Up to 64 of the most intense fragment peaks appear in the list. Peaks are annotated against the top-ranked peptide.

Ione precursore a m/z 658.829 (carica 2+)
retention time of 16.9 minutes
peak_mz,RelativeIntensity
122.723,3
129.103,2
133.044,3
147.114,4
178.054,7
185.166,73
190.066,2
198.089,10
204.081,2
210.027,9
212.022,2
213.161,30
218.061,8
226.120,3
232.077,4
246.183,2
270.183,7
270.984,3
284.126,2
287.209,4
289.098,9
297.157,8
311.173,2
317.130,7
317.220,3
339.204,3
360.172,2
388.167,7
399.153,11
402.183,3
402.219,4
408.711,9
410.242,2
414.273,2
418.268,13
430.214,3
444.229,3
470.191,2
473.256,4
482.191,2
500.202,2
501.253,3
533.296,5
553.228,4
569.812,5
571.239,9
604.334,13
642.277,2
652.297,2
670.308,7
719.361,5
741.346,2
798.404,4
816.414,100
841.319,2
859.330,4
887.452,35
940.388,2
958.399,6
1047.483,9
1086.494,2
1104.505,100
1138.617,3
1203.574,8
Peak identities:
129.10  y(1)-H2O
133.04  imm. C(cam)
147.11  y(1)
185.17  a(2)
190.07  internal GC(+57.02)-CO
204.08  internal C(+57.02)A-CO
213.16  b(2)
218.06  internal GC(+57.02)
232.08  internal C(+57.02)A
246.18  y(2)
270.18  b(3)
284.13  internal APD
289.10  internal GC(+57.02)A
317.13  internal VGC(+57.02)
317.22  y(3)
388.17  internal VGC(+57.02)A
399.15  internal PDAD
402.22  a(4)
408.71  y(8)²⁺
418.27  y(4)
430.21  b(4)
444.23  y(9)²⁺
473.26  a(5)
500.20  internal PDADT
501.25  b(5)
533.30  y(5)
571.24  internal PDADTA
604.33  y(6)
719.36  y(7)
798.40  y(8)-H2O
816.41  y(8)
887.45  y(9)
1047.48  y(10)
1086.49  y(11)-H2O
1104.51  y(11)
1203.57  y(12)
ID: IVGC(+57.02)APDADTAVK
Match probability: 0.99
Alternatives: none found
Modified residues: carbamidomethylation on C4
Elemental formula: C55H93N15O20S
Theoretical neutral mass: 1315.6442 Da
Matched intensity: 83%
Bond coverage: 12 of 12
From protein: CO-methylating acetyl-CoA synthase (acsB, Q1PYY9)
Organism: Kuenenia stuttgartiensis
Peptide ends: one end was not made by the enzyme
Order not fixed by the main ion series: none

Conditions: The sample was sourced from Candidatus Kuenenia stuttgartensis. Experimental condition: run type: fraction series; strain: CSTR1; material: cell extract; extract: size exclusion fraction F17 (0.5 mL); fraction: F17. Enzyme: trypsin. The peptide ions were fragmented by HCD; the mass spectrometer was Orbitrap Fusion.